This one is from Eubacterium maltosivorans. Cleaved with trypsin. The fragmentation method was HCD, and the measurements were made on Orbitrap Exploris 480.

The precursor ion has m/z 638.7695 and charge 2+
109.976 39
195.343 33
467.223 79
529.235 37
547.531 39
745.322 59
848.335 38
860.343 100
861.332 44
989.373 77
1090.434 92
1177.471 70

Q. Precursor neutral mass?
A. Result 1275.524 Da; calc: (m/z − 1.00728) × 2.

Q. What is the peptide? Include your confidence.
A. VSTEDYDYER
Estimated probability: 0.99

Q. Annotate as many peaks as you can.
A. 467.223 (y3+) | 745.322 (y5+) | 860.343 (y6+) | 989.373 (y7+) | 1090.434 (y8+) | 1177.471 (y9+)

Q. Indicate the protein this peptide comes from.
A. Peptidase M16 (CPZ25_006510, A0A4P9C6H6), residues 585 to 594.

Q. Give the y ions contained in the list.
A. y3, y5, y6, y7, y8 and y9.

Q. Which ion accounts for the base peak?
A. Peak m/z 860.343 -> y6+: the last 6 residues (DYDYER), charge 1+.